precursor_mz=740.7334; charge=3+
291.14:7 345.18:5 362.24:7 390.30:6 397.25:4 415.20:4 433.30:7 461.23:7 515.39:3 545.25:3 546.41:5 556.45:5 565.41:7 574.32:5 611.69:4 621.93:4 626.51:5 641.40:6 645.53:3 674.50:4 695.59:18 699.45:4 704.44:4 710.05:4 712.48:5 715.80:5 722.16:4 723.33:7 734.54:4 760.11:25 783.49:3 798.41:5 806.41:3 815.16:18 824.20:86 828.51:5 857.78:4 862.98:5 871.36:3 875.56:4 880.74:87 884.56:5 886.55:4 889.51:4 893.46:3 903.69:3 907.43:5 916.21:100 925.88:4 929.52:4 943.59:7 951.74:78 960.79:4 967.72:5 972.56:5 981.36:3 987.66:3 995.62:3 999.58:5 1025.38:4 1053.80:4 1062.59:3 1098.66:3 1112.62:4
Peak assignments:
mz,ion
645.53,y5
565.41,y10++
621.93,y11++
695.59,y12++
760.11,y13++
824.20,y14++
880.74,y15++
916.21,y16++
951.74,y17++
390.30,b5
461.23,b6
574.32,b7
884.56,y8-H2O
815.16,y14-H2O++ or y7
Top hit: GGGFAAIQEFLLNSVATNVRR - almost certain, 99%
Mass error: -1.2 ppm; Bond coverage: 9 of 20; Neutral mass: 2219.178 Da; Order not fixed by the main ion series: G1-F4, L12-A16, T17-R21

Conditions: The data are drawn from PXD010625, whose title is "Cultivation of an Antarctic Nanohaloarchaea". Conditions of this sample: run type: fraction series; organism: Candidatus Nanohaloarchaeum antarcticus with Halorubrum lacusprofundi (enrichment co-culture); material: cells (whole cell protein extract); extract: SDS-PAGE gel slice, in-gel trypsin digest; fraction: gel slice below 52 kDa. Protease used: trypsin. The mass spectrometer was Orbitrap Fusion Lumos. Low-resolution MS/MS; allow 0.5 m/z on fragment masses.